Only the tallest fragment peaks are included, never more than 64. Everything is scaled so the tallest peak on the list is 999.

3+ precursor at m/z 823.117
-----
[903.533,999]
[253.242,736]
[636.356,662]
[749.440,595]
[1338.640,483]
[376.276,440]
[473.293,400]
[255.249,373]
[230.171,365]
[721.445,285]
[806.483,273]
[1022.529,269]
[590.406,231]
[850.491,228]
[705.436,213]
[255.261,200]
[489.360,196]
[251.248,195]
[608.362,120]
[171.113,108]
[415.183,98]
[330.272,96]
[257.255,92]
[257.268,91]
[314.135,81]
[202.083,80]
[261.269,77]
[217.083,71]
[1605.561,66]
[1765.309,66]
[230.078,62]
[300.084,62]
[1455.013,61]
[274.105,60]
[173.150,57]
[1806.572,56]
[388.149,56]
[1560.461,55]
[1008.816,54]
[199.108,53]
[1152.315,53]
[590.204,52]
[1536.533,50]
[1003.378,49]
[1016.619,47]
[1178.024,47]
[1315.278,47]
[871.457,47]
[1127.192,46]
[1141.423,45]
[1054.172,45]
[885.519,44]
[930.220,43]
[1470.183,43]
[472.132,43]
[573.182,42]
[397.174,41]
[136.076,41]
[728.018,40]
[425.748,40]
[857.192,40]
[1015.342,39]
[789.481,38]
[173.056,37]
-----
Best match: K(tmt)DYLTGDNSDIIPTDTIK(tmt)
How sure: near certain, 99%
PTMs: a TMT 6/10/11-plex tag on K1 and a TMT 6/10/11-plex tag on K18
Molecular formula: C103[13C]8H181N23[15N]2O37
Monoisotopic mass: 2466.3259 Da
Share of listed intensity explained: 69%
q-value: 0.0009
Neutral mass: 2466.329 Da
Residues whose order the peaks leave open: K1-D2, G6-D7, N8-D10
Peak assignments:
  136.08 Imm-Y
  171.11 PT-28 internal
  173.06 GD internal
  199.11 PT internal
  202.08 NS internal
  217.08 TD internal
  230.08 DN internal
  230.17 whole tag
  274.11 TGD internal
  314.14 PTD internal
  330.27 a1
  376.28 y1
  388.15 TGDN internal
  415.18 PTDT internal
  425.75 b5^2
  473.29 b2
  489.36 y2
  590.41 y3
  608.36 a3
  636.36 b3
  705.44 y4
  721.45 a4
  749.44 b4
  806.48 y5
  850.49 b5
  885.52 y6-18
  903.53 y6
  1016.62 y7
  1022.53 b7
  1338.64 b10

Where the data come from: Sample source (organism): Cyprinodon variegatus. Sample conditions: run type: fraction series; material: liver; sex: male; TMT mix: 5 ethinyl estradiol 100 ng/L pools and 5 solvent control (DMSO) pools; time: 7 days exposure. The protease used was trypsin. Measurements were performed with LTQ Orbitrap Elite as the instrument.